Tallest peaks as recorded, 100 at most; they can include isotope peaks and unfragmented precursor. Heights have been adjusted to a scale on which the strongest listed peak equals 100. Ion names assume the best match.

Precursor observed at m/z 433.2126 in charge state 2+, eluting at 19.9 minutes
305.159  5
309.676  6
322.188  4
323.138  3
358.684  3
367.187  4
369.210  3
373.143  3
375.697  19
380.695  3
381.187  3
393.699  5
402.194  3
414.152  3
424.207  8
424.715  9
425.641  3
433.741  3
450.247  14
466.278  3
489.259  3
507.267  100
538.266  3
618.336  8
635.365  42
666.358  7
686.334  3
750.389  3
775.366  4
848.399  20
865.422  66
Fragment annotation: 305.159 -> y2-NH3, 309.676 -> y5-NH3++, 322.188 -> y2, 367.187 -> y6-NH3++, 375.697 -> y6++, 424.207 -> p-H2O++, 450.247 -> y3, 489.259 -> y4-H2O, 507.267 -> y4, 618.336 -> y5-NH3, 635.365 -> y5, 750.389 -> y6, 865.422 -> p
Candidate peptides:
  DDKGQFR | 99%
Monoisotopic mass: 864.4090 Da
Precursor error: +1.9 ppm
Share of listed intensity explained: 77%
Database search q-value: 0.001
Measured neutral mass: 864.411 Da
Residues the ladder does not order: F6-R7

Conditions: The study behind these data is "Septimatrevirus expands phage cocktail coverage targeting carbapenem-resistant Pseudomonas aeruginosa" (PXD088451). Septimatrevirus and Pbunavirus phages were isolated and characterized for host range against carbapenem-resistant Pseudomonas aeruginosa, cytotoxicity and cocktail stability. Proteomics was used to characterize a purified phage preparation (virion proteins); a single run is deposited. Protein cleavage by trypsin. These spectra were measured on timsTOF HT.